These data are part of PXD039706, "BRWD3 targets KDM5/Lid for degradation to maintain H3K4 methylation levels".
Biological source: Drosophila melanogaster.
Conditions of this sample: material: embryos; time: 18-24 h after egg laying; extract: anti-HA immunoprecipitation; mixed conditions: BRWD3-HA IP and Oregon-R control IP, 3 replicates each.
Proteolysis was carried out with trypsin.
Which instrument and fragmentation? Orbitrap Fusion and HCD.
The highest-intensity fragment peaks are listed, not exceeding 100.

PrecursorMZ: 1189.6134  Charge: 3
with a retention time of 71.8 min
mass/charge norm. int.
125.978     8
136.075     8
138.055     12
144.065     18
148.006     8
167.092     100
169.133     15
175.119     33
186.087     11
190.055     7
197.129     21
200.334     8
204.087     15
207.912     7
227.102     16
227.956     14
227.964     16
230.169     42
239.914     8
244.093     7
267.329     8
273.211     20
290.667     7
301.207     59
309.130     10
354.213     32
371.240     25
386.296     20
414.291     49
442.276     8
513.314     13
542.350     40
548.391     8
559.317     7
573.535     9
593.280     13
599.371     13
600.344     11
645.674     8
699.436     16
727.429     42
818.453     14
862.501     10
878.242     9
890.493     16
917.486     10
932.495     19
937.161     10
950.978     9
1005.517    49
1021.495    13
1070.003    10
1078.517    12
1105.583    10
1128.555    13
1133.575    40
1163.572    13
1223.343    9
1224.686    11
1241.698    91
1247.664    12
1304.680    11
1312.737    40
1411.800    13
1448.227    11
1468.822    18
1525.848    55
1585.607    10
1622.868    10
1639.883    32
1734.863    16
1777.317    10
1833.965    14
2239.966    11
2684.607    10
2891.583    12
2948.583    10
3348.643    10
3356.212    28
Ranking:
1) (tmt)-AIQGQYDQLGGSSQAH(cam)NGGVAPVLNFASAAPVR	90%
PTMs: a TMT 6/10/11-plex tag on the N-terminus and carbamidomethylation on H16; Theoretical neutral mass: 3565.8229 Da; Precursor error: -1.3 ppm; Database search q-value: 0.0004; From protein: RE40518p (TwdlM, Q9VBE2); Protein positions: 236-268; Neutral mass: 3565.818 Da; Order taken from the database: L9-A15, P22-L24, F26-A27, P31-V32
Peak labels: 175.12 -> y1 +R, 371.24 -> y3 +PV, 442.28 -> y4 +A, 513.31 -> y5 +A, 600.34 -> y6 +S, 818.45 -> y8 +FA, 932.50 -> y9 +N, 1241.70 -> y12 +PVL, 1312.74 -> y13 +A, 1411.80 -> y14 +V, 1468.82 -> y15 +G, 1525.85 -> y16 +G, 1639.88 -> y17 +N, 1833.97 -> y18 +H(cam), 917.49 -> y18(2+), 301.21 -> b1 +(tmt)-A, 414.29 -> b2 +I, 542.35 -> b3 +Q, 599.37 -> b4 +G, 727.43 -> b5 +Q, 890.49 -> b6 +Y, 1005.52 -> b7 +D, 1133.58 -> b8 +Q, 1021.50 -> b17(2+), 1078.52 -> b19(2+) +GG, 1163.57 -> b21(2+) +VA, 354.21 -> y3-NH3, 1622.87 -> y17-NH3, 1070.00 -> b19-NH3(2+), 273.21 -> a1, 386.30 -> a2, 699.44 -> a5, 862.50 -> a6, 1105.58 -> a8, 169.13 -> int(PV-CO), 186.09 -> int(QG), 197.13 -> int(PV), 244.09 -> int(DQ), 309.13 -> int(H(cam)N), 136.08 -> imm Y, 230.17 -> intact tag